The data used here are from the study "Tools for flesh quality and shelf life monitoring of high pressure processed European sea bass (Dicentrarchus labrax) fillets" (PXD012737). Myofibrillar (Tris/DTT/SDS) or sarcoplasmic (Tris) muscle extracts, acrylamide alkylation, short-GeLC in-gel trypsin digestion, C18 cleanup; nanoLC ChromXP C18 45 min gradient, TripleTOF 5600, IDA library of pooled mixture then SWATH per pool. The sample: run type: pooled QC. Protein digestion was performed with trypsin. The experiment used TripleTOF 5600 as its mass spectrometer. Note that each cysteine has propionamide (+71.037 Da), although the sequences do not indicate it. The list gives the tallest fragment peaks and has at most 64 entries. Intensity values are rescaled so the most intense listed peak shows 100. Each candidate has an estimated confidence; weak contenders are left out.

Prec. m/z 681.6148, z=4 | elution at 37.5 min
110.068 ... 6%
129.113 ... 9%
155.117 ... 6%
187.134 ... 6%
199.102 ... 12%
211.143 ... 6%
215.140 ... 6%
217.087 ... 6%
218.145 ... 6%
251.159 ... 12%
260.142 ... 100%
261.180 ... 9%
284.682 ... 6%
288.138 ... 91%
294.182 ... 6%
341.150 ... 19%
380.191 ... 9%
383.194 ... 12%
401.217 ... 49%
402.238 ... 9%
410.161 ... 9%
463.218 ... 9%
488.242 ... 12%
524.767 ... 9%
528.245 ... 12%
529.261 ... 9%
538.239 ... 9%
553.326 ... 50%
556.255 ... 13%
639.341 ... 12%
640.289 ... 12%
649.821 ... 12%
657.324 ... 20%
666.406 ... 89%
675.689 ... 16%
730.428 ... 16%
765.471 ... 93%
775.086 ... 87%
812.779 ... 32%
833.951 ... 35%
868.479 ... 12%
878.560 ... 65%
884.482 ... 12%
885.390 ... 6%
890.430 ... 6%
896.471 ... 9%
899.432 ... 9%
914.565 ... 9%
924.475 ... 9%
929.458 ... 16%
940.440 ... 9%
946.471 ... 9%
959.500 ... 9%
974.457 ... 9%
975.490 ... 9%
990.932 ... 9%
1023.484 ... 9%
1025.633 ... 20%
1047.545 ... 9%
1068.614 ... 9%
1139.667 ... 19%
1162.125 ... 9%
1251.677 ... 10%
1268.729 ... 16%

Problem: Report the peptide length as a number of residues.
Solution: Length: 23 residues.

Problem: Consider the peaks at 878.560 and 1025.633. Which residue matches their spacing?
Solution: Between the peaks lies a gap of 147.073, matching phenylalanine (F), for which the residue mass is 147.068.

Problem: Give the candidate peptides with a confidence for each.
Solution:
#1 CLIPNESKTPGLMENFLVIHQLR (confident)

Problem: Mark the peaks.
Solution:
129.113	Imm-R
211.143	int(IP)
260.142	a2
288.138	b2
341.150	int(PNE)
401.217	b3
529.261	b9++
553.326	y4
657.324	int(PNESKT)
666.406	y5
765.471	y6
775.086	y20+++
812.779	y21+++
833.951	y14++
878.560	y7
884.482	y15++
1025.633	y8
1047.545	y18-H2O++
1139.667	y9
1162.125	y20++
1251.677	y10-NH3
1268.729	y10

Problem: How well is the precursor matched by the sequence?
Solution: The calculated value is m/z 681.6147, and the resulting error is +0.1 ppm.

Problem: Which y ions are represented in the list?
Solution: y4, y5, y6, y7, y8, y9, y10, y14, y15, y20 and y21.